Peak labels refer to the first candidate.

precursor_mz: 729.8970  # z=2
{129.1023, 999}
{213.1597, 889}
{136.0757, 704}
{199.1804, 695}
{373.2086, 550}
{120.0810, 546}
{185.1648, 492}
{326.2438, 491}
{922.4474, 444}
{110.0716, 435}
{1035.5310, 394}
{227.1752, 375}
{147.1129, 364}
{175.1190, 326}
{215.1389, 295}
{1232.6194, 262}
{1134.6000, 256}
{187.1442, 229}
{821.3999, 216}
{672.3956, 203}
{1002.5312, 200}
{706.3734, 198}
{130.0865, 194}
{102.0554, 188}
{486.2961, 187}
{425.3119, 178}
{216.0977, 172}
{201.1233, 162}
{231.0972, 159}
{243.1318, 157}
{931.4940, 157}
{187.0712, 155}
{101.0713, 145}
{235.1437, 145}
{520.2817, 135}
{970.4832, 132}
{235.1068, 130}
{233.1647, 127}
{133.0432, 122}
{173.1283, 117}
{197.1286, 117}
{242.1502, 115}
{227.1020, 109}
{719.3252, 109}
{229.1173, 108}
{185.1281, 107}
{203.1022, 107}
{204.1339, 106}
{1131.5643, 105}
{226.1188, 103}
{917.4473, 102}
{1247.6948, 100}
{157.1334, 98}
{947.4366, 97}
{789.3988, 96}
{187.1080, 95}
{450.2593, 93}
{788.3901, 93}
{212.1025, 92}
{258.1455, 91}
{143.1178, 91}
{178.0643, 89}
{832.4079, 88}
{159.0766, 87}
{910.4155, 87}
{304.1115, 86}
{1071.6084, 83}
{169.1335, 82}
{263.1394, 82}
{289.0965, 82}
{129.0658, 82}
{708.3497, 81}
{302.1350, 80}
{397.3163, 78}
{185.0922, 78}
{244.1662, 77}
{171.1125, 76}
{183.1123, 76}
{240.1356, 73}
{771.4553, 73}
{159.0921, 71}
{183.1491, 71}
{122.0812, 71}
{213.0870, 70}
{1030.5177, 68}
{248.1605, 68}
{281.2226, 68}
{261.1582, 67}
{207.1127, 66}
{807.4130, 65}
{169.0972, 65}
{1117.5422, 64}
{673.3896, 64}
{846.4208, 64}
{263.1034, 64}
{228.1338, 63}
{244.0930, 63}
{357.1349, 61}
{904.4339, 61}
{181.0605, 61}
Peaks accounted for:
147.1129,y1
373.2086,y3
486.2961,y4
672.3956,y6
771.4553,y7
931.4940,y8
1002.5312,y9
1131.5643,y10
1232.6194,y11
227.1752,b2
129.1023,y1-H2O
130.0865,y1-NH3
258.1455,y2-H2O
199.1804,a2
102.0554,Imm-E
133.0432,Imm-C(cam)
Possible identities: {"IITEAC(+57.02)VSVLPEK": 0.99}
Modified residues: carbamidomethylation on C6; Share of listed intensity explained: 28%; Bond coverage: 9 of 12; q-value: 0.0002; Precursor neutral mass: 1457.779 Da
Probable co-eluting peptide: VLIVITDGAQTTTK (2+), giving b2 213.1597, y2 248.1605, b3 326.2438, b4 425.3119, y4 450.2593, y7 706.3734, y8 821.3999, y9 922.4474, y10 1035.5310, y11 1134.6000

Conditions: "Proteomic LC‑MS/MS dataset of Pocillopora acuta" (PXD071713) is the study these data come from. Organism: Pocillopora acuta. Sample conditions: material: whole larvae (pool of 10); time: stage 4 settler. The enzyme used for digestion was trypsin. Instrument: Q Exactive HF (fragmentation by HCD).